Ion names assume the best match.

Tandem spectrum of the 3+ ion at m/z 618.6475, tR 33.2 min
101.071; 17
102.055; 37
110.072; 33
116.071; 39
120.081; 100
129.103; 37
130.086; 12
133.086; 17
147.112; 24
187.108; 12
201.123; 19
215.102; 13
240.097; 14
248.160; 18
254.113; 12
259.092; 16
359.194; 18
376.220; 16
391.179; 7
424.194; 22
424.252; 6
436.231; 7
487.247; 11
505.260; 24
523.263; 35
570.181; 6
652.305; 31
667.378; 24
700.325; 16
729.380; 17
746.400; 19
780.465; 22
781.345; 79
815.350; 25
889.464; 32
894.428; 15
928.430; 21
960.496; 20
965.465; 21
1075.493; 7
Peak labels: 147.112 = y1 +K, 248.160 = y2 +T, 376.220 = y3 +Q, 505.260 = y4 +E, 746.400 = y6 +QL, 889.464 = y7 +E(me), 960.496 = y8 +A, 424.194 = b4, 523.263 = b5 +V, 652.305 = b6 +E, 781.345 = b7 +E, 391.179 = b7(2+), 894.428 = b8 +L, 965.465 = b9 +A, 129.103 = y1-H2O, 130.086 = y1-NH3, 116.071 = y2-NH3(2+), 359.194 = y3-NH3, 487.247 = y4-H2O, 729.380 = y6-NH3, 436.231 = y7-H2O(2+), 187.108 = internal-AE(me)-CO, 215.102 = internal-AE(me), 259.092 = internal-EE, 101.071 = imm. Q, 102.055 = imm. E, 110.072 = imm. H
Proposed sequence: HSQAVEELAE(me)QLEQTK - 0.90
Modifications: methylation on E10
Molecular formula: C78H128N22O30
Monoisotopic mass: 1852.9167 Da
Intensity explained: 69%
Bond coverage: 11 of 15
Source protein: Myosin-9 (MYH9, P35579)
Organism: Homo sapiens
Neutral mass: 1852.921 Da
Residues the ladder does not order: H1-A4, Q11-L12

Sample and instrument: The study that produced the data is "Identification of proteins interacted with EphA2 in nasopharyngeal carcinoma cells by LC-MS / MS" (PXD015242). The sample originates from Homo sapiens. Experimental condition: strain: 5-8F nasopharyngeal carcinoma cell line; material: cell lysate; health: nasopharyngeal carcinoma; extract: anti-EphA2 co-immunoprecipitate, SDS-PAGE in-gel tryptic digest. Protease: trypsin. Instrument used: Q Exactive. Fragmentation used: HCD.